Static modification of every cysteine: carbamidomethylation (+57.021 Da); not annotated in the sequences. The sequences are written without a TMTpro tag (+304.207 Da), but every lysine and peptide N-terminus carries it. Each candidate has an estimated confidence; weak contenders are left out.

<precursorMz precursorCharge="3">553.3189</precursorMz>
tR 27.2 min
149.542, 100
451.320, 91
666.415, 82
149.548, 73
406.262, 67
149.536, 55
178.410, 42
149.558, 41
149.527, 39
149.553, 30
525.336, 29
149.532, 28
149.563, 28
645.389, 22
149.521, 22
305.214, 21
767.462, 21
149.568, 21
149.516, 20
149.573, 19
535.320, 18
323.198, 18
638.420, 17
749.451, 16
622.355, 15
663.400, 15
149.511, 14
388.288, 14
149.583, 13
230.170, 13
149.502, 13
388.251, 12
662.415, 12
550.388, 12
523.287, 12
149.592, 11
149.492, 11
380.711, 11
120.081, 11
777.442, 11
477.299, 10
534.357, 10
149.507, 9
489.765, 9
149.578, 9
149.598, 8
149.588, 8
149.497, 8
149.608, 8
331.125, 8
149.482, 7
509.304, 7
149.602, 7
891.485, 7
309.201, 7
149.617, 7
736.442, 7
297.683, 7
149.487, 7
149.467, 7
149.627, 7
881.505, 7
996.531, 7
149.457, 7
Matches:
#1 TFLTNDQT[-18.0106]K | good, 85%
PTMs: dehydration on T8
Formula: C62[13C]14H122N14[15N]4O22
Explained intensity: 37%
Bonds covered: 7 of 8
Peak assignments: 120.081 [immonium F], 305.214 [whole tag], 323.198 [y3-NH3++], 331.125 [internal TND], 380.711 [y4-NH3++], 406.262 [b1+], 451.320 [y1+], 525.336 [a2+], 534.357 [y2+], 535.320 [b2-H2O+], 638.420 [a3+], 645.389 [y3-NH3+], 662.415 [y3+], 666.415 [b3+], 749.451 [b4-H2O+], 767.462 [b4+], 777.442 [y4+], 881.505 [b5+], 891.485 [y5+], 996.531 [b6+]

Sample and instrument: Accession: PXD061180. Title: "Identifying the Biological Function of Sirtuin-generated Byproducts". The specimen is from Homo sapiens. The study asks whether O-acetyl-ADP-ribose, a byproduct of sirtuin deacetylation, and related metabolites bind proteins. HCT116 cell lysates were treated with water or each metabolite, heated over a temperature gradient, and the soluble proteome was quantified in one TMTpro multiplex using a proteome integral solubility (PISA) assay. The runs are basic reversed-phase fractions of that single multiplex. The sample: strain: HCT116; material: cell lysate; extract: soluble fraction after 48-58 °C heat gradient; multiplexed treatments: water control, O-acetyl-ADP-ribose, ADP-ribose, nicotinamide, NAD, AMP (1 mM each). Peptides were produced with trypsin as the protease. Instrument: Orbitrap Fusion Lumos; fragmentation: HCD.